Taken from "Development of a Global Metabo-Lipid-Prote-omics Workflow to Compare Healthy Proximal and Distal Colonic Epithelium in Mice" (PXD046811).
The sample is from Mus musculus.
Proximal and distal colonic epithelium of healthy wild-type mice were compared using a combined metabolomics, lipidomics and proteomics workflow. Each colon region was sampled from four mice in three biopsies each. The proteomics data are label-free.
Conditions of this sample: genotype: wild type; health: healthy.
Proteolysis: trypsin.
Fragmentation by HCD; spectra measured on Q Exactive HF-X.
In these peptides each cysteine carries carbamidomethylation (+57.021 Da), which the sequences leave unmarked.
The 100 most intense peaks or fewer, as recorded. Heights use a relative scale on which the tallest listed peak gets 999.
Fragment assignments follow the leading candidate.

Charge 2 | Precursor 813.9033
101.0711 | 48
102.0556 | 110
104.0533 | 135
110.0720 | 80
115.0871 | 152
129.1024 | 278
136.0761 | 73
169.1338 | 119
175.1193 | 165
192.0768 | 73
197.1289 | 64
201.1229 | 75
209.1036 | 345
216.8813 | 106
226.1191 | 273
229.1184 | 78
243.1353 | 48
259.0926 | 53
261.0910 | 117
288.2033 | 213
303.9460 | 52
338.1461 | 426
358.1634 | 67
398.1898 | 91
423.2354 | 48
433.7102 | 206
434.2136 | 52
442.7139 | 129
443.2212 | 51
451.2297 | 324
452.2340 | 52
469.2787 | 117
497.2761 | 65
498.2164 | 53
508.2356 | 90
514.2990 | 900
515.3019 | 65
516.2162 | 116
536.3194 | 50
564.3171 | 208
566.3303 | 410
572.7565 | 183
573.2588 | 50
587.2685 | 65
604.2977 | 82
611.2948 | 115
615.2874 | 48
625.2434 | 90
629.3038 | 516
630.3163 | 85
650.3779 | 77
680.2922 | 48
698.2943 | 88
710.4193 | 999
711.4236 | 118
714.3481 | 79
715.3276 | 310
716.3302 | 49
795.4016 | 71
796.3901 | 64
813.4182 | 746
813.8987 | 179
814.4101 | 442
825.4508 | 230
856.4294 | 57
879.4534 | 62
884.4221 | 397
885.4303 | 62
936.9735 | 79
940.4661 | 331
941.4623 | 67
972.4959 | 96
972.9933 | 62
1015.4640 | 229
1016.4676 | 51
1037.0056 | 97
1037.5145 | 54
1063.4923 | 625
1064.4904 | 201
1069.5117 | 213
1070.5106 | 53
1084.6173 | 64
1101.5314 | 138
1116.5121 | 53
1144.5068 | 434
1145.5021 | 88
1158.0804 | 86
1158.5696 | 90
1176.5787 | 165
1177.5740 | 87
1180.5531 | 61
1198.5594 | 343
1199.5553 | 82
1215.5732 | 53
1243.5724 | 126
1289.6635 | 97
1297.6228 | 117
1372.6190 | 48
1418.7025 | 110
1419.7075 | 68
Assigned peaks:
y(5): 625.24
y(9): 1063.49
y(10) +L: 1176.58
y(11) +I: 1289.66
y(12) +E: 1418.70
b(2) +AH: 209.10
b(3) +E: 338.15
b(4) +I: 451.23
b(5) +L: 564.32
y(1)-H2O: 129.10
y(2)-NH3: 201.12
a(4): 423.24
a(5): 536.32
precursor^2: 813.90
Imm-E: 102.06
Imm-H: 110.07
b(4) iso1: 452.23
y(9) iso1: 1064.49
y(10) iso1: 1177.57
y(12) iso1: 1419.71
Rank 1: AHEILPELVCCSAK
Confidence in the match: 0.90
Other contenders: -
Mods: only the fixed ones; Elemental formula: C69H115N19O22S2; Calculated mass: 1625.7905 Da; Intensity explained: 23%; Backbone bonds with an ion: 5 of 13; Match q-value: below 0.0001; Precursor neutral mass: 1625.792 Da; Order not fixed by the main ion series: A1-H2, P6-V9, C10-K14